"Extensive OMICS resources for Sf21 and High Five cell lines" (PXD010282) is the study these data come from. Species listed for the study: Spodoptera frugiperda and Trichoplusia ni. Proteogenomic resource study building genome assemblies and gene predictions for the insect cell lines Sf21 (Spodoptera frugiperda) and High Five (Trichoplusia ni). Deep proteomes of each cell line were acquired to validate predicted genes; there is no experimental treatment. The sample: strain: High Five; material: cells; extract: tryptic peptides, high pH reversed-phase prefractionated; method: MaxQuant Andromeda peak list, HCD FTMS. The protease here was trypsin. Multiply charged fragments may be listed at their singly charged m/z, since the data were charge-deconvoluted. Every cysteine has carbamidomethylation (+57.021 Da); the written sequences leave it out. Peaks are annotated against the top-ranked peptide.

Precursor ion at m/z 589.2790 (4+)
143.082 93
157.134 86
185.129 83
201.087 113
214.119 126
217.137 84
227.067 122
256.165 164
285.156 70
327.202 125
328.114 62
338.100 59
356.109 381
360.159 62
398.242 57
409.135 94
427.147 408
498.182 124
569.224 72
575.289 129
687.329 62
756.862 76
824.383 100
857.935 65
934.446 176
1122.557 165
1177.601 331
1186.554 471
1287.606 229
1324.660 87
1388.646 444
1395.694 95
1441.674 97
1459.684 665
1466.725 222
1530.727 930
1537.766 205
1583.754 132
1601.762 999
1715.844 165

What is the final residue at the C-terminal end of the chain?
Arginine [R].

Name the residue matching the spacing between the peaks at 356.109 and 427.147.
The match is alanine (A): gap 71.038, residue mass 71.037.

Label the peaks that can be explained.
y5 687.329, y9 1186.554, y10 1287.606, y11 1388.646, y12 1459.684, y14 1601.762, y15²⁺ 857.935, b2 227.067, b3 356.109, b4 427.147, b5 498.182, b6 569.224, b9 824.383, b16 1530.727, y9-CH4SO 1122.557, y11-CH4SO 1324.660, y12-CH4SO 1395.694, y12-H2O 1441.674, y13-CH4SO 1466.725, y14-CH4SO 1537.766, y14-H2O 1583.754, b3-H2O 338.100, b4-H2O 409.135, b16-H2O²⁺ 756.862, a3 328.114, internal AA 143.082, internal AL-CO 157.134, internal AL 185.129, internal EA 201.087, internal AAA 214.119, internal AAL 256.165, internal AAAA 285.156, internal AAAL 327.202

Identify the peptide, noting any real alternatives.
- [Gln->pyro-Glu]-QDEAAAALAAATTPQHHHVM[Oxidation]ER, 99%

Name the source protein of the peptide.
Moesin/ezrin/radixin homolog 1 (LOC113501302, A0A7E5WBV4, Trichoplusia ni), residues 467 to 488.

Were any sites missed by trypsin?
It has none.